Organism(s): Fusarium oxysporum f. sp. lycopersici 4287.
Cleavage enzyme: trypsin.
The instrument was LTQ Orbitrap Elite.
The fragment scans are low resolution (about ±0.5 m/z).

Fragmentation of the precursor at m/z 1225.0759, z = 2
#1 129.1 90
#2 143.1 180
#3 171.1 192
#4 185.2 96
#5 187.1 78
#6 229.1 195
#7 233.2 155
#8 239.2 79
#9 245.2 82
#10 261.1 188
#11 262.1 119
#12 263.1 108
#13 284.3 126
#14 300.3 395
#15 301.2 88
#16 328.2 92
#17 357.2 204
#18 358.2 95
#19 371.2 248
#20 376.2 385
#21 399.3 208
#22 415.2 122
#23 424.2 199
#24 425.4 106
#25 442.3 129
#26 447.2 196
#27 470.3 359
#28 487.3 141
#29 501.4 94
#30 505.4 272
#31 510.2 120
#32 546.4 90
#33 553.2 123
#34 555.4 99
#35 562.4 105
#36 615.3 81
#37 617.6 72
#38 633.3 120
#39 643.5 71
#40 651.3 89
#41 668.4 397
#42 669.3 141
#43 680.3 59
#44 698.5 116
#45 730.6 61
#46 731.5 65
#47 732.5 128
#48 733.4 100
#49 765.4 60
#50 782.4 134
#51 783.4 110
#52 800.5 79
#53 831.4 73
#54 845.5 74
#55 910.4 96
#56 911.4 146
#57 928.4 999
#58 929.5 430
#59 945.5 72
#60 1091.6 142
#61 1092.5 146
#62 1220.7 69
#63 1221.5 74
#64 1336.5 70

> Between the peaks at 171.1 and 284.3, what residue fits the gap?
Observed 113.2, residue mass 113.1, matched to leucine or isoleucine (L/I).

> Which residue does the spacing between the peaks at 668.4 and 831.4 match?
Measured gap 163.0 versus residue mass 163.1: a match to tyrosine (Y).

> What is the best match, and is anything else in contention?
{"AVLDAIDFIGVDEYPYYENDK": "99%"}

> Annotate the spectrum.
y1-H2O: 129.1
a2: 143.1
b2: 171.1
y2-NH3: 245.2
b3: 284.3
a4: 371.2
y3: 376.2
b4: 399.3
a5: 442.3
b5: 470.3
y4-H2O: 487.3
y4: 505.4
a6: 555.4
y5-NH3: 651.3
y5: 668.4
y5 isotope: 669.3
b7-H2O: 680.3
b7: 698.5
y6: 831.4
b8: 845.5
y7-H2O: 910.4
y7-NH3: 911.4
y7: 928.4
y7 isotope: 929.5
y8: 1091.6
y9: 1220.7